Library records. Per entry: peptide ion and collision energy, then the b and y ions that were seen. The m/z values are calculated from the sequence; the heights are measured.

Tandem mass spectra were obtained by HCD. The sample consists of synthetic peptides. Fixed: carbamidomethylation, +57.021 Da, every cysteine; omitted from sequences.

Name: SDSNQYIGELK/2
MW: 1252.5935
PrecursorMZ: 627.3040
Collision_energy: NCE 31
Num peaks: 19
147.113 24 y(1)
203.066 54 b(2)
260.197 52 y(2)
290.098 12 b(3)
389.239 7 y(3)
404.141 12 b(4)
425.737 2 y(7)^2
446.261 100 y(4)
482.759 2 y(8)^2
526.275 1 y(9)^2
532.200 9 b(5)
559.345 57 y(5)
695.263 5 b(6)
722.408 67 y(6)
808.347 1 b(7)
850.467 21 y(7)
964.510 14 y(8)
1051.542 20 y(9)
1166.569 1 y(10)

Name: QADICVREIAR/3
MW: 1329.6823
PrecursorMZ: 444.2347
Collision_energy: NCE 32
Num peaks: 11
175.119 15 y(1)
246.156 3 y(2)
322.696 9 y(5)^2
359.240 6 y(3)
372.230 19 y(6)^2
452.245 100 y(7)^2
488.283 8 y(4)
508.787 61 y(8)^2
566.301 73 y(9)^2
578.793 2 b(10)^2
601.819 22 y(10)^2

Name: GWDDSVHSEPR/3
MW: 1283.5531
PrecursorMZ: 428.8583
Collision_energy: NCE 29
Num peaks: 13
175.119 12 y(1)
244.108 40 b(2)
272.172 91 y(2)
313.156 53 y(5)^2
362.690 11 y(6)^2
401.214 7 y(3)
406.206 21 y(7)^2
463.720 22 y(8)^2
488.246 56 y(4)
521.233 100 y(9)^2
625.305 66 y(5)
724.374 8 y(6)
811.406 7 y(7)

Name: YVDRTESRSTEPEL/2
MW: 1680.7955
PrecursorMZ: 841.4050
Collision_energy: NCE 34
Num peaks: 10
263.139 10 b(2)
358.197 60 y(3)
504.249 20 b(8)^2
534.267 10 b(4)
652.826 80 y(11)^2
662.810 100 b(11)^2
764.357 30 b(6)
775.858 40 b(13)^2
918.453 30 y(8)
1148.543 20 y(10)

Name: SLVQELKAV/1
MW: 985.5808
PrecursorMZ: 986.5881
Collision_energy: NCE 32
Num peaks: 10
201.123 28 b(2)
300.192 16 b(3)
317.218 41 y(3)
428.250 15 b(4)
430.302 25 y(4)
557.293 100 b(5)
559.345 10 y(5)
670.377 37 b(6)
687.404 8 y(6)
869.509 62 b(8)

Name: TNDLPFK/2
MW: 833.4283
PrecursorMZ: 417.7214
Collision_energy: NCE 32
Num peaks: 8
147.113 24 y(1)
216.098 13 b(2)
294.181 24 y(2)
331.125 13 b(3)
391.234 100 y(3)
504.318 19 y(4)
619.345 17 y(5)
733.388 13 y(6)

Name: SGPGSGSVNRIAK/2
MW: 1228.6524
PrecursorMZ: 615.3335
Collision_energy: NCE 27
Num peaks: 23
147.113 9 y(1)
218.150 10 y(2)
242.114 4 b(3)
299.135 5 b(4)
331.234 2 y(3)
386.167 5 b(5)
443.188 1 b(6)
450.220 4 b(10)^2
466.270 2 y(9)^2
487.335 1 y(4)
506.762 4 b(11)^2
542.281 8 b(12)^2
543.307 100 y(11)^2
571.817 19 y(12)^2
601.378 6 y(5)
700.446 5 y(6)
787.478 8 y(7)
844.500 23 y(8)
899.433 2 b(10)
931.532 10 y(9)
988.553 7 y(10)
1012.517 9 b(11)
1083.554 11 b(12)

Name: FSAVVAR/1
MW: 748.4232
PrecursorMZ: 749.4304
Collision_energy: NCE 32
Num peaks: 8
175.119 100 y(1)
235.108 11 b(2)
246.156 14 y(2)
306.145 44 b(3)
345.224 14 y(3)
405.213 77 b(4)
504.282 29 b(5)
515.330 8 y(5)

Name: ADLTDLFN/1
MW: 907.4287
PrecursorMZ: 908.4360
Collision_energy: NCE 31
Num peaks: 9
133.061 8 y(1)
187.071 8 b(2)
280.129 43 y(2)
300.155 55 b(3)
393.213 7 y(3)
401.203 36 b(4)
516.230 100 b(5)
629.314 43 b(6)
776.383 7 b(7)

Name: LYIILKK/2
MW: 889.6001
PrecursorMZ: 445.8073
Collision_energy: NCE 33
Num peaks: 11
147.113 22 y(1)
275.208 62 y(2)
277.155 88 b(2)
307.734 4 y(5)^2
388.292 57 y(3)
389.265 3 y(6)^2
390.239 40 b(3)
501.376 57 y(4)
503.323 7 b(4)
614.460 100 y(5)
777.523 40 y(6)

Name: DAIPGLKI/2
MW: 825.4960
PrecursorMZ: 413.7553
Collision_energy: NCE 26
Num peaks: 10
132.102 2 y(1)
187.071 19 b(2)
260.197 8 y(2)
264.181 13 y(5)^2
300.155 9 b(3)
320.723 3 y(6)^2
373.281 2 y(3)
430.302 3 y(4)
527.355 100 y(5)
640.439 7 y(6)

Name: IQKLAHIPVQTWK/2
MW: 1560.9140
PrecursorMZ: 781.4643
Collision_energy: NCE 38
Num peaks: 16
147.113 21 y(1)
242.150 30 b(2)
333.192 25 y(2)
370.245 12 b(3)
434.240 19 y(3)
483.329 18 b(4)
554.366 5 b(5)
562.298 11 y(4)
660.893 7 y(11)^2
691.425 20 b(6)
758.420 100 y(6)
804.509 26 b(7)
871.504 17 y(7)
1008.562 12 y(8)
1079.600 12 y(9)
1192.684 6 y(10)

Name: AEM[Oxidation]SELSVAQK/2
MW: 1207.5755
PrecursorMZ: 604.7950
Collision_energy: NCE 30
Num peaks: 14
147.113 37 y(1)
201.087 43 b(2)
275.171 18 y(2)
346.208 43 y(3)
348.122 28 b(3)
435.154 5 b(4)
445.277 12 y(4)
504.755 30 y(9)^2
532.309 61 y(5)
569.276 6 y(10)^2
645.393 57 y(6)
774.436 34 y(7)
861.468 100 y(8)
1008.503 35 y(9)

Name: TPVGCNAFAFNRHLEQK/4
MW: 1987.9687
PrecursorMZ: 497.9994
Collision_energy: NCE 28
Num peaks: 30
147.113 9 y(1)
199.108 8 b(2)
275.171 9 y(2)
298.176 4 b(3)
355.198 3 b(4)
357.861 1 y(8)^3
381.540 7 y(9)^3
404.214 5 y(3)
405.733 1 y(6)^2
430.563 10 y(10)^3
454.242 3 y(11)^3
462.754 6 y(7)^2
492.257 5 y(12)^3
515.228 6 b(5)
517.298 3 y(4)
536.288 37 y(8)^2
545.600 2 y(13)^3
564.607 4 y(14)^3
571.807 100 y(9)^2
597.630 5 y(15)^3
629.271 33 b(6)
629.981 7 y(16)^3
645.341 90 y(10)^2
654.357 16 y(5)
680.860 12 y(11)^2
700.308 19 b(7)
737.881 10 y(12)^2
817.896 1 y(13)^2
846.407 10 y(14)^2
924.501 1 y(7)